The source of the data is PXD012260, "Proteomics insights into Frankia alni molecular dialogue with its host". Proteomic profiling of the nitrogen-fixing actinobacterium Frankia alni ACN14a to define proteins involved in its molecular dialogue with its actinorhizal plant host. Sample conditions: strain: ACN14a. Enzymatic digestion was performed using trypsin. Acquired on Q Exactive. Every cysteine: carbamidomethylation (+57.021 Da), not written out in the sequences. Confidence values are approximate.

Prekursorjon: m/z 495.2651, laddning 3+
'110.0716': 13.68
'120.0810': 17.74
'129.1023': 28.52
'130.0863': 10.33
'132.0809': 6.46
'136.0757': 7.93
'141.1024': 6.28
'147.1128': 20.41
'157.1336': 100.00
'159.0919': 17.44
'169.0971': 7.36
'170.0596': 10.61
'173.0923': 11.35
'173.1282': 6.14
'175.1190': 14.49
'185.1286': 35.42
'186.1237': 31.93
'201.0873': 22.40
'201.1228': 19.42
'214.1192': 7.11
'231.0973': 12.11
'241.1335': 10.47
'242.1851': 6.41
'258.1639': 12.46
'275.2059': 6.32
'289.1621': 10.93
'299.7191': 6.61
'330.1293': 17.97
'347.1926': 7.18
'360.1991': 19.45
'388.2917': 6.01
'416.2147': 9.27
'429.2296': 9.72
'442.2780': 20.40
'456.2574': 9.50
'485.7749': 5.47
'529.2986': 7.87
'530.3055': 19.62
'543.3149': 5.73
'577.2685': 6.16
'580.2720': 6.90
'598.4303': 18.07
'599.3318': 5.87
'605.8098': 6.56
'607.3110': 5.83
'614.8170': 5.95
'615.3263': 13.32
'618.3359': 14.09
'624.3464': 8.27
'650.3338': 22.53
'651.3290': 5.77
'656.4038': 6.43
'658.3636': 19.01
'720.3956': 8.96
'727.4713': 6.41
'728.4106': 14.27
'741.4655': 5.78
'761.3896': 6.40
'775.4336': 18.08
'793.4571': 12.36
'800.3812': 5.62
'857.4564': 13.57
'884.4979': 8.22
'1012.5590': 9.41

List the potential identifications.
ALAEEIHLM[+15.9949]LAEK
Reliability: almost certain

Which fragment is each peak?
imm(H) 110.07
y1-H2O+ 129.10
y1-NH3+ 130.09
y1+ 147.11
a2+ 157.13
b2+ 185.13
int(AEE) 330.13
y3+ 347.19
y7++ 429.23
y8++ 485.77
y5-CH4SO+ 543.31
y10-H2O++ 605.81
y5+ 607.31
y10++ 614.82
y11-CH4SO++ 618.34
y11++ 650.33
y6+ 720.40
y7-CH4SO+ 793.46
y7+ 857.46

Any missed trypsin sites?
No, none.

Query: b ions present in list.
b2.

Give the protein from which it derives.
Fatty acid oxidation complex alpha-subunit (FRAAL2096, Q0RNZ0), residues 650 to 662.

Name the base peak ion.
You are looking at a2+ at m/z 157.1336, which corresponds to the first 2 residues (AL), charge 1+, minus CO.